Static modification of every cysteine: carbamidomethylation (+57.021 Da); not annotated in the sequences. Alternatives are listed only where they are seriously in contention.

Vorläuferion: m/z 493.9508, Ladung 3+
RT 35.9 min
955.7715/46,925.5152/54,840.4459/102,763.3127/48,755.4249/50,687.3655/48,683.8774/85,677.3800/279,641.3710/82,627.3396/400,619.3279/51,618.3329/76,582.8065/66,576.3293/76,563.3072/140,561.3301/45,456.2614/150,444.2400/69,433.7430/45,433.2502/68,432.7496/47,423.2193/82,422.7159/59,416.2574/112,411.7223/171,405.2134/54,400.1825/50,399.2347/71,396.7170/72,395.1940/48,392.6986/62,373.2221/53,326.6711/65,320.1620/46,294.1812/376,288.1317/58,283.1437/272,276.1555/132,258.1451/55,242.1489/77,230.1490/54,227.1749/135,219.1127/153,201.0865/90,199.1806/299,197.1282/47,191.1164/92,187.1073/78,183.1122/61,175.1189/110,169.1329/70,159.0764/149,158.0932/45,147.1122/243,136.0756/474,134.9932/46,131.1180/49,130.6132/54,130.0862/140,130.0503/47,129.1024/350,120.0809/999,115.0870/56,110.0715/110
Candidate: IIQVDRNPQALGR - near certain, 99%
Modifications: none
Chemical formula: C63H110N22O19
Monoisotopic mass: 1478.8318 Da
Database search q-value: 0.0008
Peak assignments:
y1: 175.1189
y4: 416.2574
y6: 641.3710
y7: 755.4249
y8^2+: 456.2614
y10^2+: 563.3072
y11^2+: 627.3396
y12^2+: 683.8774
b2: 227.1749
y1-17: 158.0932
y4-17: 399.2347
y11-18^2+: 618.3329
b7-17^2+: 411.7223
a2: 199.1806
internal ALG: 242.1489

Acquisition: Digestion: trypsin. Peptides were fragmented with HCD and the spectra were recorded on Q Exactive.